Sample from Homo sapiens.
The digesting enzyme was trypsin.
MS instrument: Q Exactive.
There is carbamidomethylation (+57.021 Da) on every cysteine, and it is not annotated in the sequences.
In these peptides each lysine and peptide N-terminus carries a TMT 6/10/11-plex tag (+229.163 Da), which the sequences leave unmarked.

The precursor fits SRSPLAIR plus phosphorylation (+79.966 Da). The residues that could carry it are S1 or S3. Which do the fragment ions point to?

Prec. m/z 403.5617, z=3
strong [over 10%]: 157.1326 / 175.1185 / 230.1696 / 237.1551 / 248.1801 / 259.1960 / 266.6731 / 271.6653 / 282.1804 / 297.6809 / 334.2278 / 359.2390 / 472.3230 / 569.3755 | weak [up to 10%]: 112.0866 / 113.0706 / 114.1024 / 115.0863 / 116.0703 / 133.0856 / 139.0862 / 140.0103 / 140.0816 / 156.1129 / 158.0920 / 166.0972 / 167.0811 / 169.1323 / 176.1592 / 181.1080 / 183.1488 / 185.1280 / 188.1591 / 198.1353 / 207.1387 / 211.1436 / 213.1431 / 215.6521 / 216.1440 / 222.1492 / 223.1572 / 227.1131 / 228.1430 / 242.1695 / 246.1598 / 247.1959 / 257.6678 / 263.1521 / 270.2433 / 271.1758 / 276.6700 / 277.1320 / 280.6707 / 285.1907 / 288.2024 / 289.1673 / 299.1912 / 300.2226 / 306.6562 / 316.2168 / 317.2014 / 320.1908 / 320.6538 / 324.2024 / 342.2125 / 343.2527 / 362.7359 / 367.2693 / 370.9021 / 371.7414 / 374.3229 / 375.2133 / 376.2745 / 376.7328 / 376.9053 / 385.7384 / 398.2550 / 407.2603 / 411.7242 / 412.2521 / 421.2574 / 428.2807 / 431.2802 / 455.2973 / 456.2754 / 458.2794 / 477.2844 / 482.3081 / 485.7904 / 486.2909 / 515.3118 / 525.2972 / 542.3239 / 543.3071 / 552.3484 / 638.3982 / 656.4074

A fit to b(2)^2+ at 237.1551 and b(1) at 317.2014 is obtained with S3 and not with S1. The peptide is SRS(ph)PLAIR; the site is S3.

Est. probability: 98%
Assigned peaks:
112.0866 R-17 immonium
158.0920 y(1)-17
175.1185 y(1)
230.1696 tag ion
237.1551 b(2)^2+
271.1758 y(2)-17
271.6653 b(3)-98^2+
282.1804 int. PLA
285.1907 y(5)^2+
288.2024 y(2)
317.2014 b(1)
320.1908 b(4)-98^2+
320.6538 b(3)^2+
342.2125 y(3)-17
359.2390 y(3)
370.9021 prec-98^3+
376.7328 b(5)-98^2+
412.2521 b(6)-98^2+
456.2754 b(2)-17
472.3230 y(4)
542.3239 b(3)-98
552.3484 y(5)-17
569.3755 y(5)
638.3982 y(6)-98